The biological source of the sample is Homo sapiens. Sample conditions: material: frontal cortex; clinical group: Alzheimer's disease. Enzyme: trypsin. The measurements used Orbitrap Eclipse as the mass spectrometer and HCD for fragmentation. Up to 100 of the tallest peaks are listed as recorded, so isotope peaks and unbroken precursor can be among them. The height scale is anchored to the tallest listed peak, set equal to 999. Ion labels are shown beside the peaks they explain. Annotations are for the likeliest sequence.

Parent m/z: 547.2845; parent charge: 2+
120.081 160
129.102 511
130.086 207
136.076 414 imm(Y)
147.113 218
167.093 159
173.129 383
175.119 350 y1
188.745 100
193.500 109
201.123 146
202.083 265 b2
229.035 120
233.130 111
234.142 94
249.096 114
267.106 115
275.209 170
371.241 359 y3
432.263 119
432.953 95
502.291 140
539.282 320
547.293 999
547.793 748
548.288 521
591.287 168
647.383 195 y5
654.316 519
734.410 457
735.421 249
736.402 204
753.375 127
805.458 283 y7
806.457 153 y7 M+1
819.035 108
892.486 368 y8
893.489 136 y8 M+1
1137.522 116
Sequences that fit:
1. SNSASYIPVR, probability 99%
Elemental formula: C47H76N14O16
Precursor error: -1.8 ppm
Intensity explained: 25%
Bond coverage: 5 of 9
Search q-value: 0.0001
Protein: Muscular LMNA-interacting protein (MLIP, Q5VWP3)
Protein positions: 358-367
Species: Homo sapiens
Order not shown by the fragments: S1-N2, A4-S5, Y6-I7, P8-V9